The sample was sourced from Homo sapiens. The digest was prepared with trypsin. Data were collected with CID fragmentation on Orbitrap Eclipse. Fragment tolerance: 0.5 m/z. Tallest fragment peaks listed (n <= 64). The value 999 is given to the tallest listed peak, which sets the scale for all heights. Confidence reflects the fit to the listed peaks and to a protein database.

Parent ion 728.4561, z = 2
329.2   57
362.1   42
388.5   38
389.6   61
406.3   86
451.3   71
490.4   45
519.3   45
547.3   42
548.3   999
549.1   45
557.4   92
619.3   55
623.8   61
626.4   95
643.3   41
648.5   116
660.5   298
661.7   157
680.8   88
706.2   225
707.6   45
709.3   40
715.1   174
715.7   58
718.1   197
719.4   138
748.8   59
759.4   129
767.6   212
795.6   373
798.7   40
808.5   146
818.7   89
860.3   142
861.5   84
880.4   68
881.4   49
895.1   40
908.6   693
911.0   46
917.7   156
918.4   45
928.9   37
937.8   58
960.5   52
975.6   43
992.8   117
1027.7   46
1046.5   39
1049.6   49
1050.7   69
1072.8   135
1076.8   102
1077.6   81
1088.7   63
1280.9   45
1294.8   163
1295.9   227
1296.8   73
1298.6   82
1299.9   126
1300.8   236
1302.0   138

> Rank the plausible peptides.
[+304.2071]-TLEFIPK[+304.2071], near certain, 99%

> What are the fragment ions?
451.3 (y1 +K[+304.2071]) | 548.3 (y2 +P) | 808.5 (y4 +FI) | 937.8 (y5 +E) | 1050.7 (y6 +L) | 406.3 (b1 +[+304.2071]-T) | 519.3 (b2 +L) | 648.5 (b3 +E) | 795.6 (b4 +F) | 908.6 (b5 +I) | 719.4 (prec-H2O²⁺)

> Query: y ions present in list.
y1, y2, y4, y5 and y6.

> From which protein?
Histone-lysine N-methyltransferase SETMAR (SETMAR, Q53H47), residues 155 to 161.